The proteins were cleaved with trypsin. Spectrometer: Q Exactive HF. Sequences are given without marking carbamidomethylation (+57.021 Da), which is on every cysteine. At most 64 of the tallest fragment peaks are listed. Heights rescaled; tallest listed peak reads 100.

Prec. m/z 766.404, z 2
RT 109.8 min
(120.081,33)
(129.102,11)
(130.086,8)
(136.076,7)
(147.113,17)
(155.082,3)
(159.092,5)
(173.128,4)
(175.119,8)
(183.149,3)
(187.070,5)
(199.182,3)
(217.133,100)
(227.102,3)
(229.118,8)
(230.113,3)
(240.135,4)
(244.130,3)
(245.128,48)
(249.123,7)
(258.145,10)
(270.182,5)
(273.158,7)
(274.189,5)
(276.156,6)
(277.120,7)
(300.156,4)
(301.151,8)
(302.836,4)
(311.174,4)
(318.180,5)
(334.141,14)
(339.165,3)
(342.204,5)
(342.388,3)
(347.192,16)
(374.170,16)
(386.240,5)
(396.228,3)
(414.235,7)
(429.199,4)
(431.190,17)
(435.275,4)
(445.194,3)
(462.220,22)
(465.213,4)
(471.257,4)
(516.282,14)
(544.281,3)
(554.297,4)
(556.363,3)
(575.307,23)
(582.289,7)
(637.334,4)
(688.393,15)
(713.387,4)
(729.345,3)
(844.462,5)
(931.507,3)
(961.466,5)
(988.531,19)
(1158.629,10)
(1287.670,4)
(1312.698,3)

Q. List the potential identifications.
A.
1. PFEGLGSGVIIDAEK	firm

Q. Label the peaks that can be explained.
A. y1 +K = 147.113 | y2 +E = 276.156 | y3 +A = 347.192 | y4 +D = 462.220 | y5 +I = 575.307 | y6 +I = 688.393 | y8 +GV = 844.462 | y9 +S = 931.507 | y10 +G = 988.531 | y12 +GL = 1158.629 | y13 +E = 1287.670 | b2 +PF = 245.128 | b3 +E = 374.170 | b4 +G = 431.190 | b5 +L = 544.281 | y1-H2O = 129.102 | y1-NH3 = 130.086 | y2-H2O = 258.145 | y4-NH3 = 445.194 | y8-NH3^2+ = 414.235 | a2 = 217.133 | a5 = 516.282 | internal-EG = 187.070 | internal-ID = 229.118 | internal-SGV = 244.130 | internal-FE-CO = 249.123 | internal-GVI = 270.182 | internal-FE = 277.120 | internal-EGL = 300.156 | internal-GSGV = 301.151 | internal-FEG = 334.141 | internal-IID = 342.204 | internal-IDAE = 429.199 | imm F = 120.081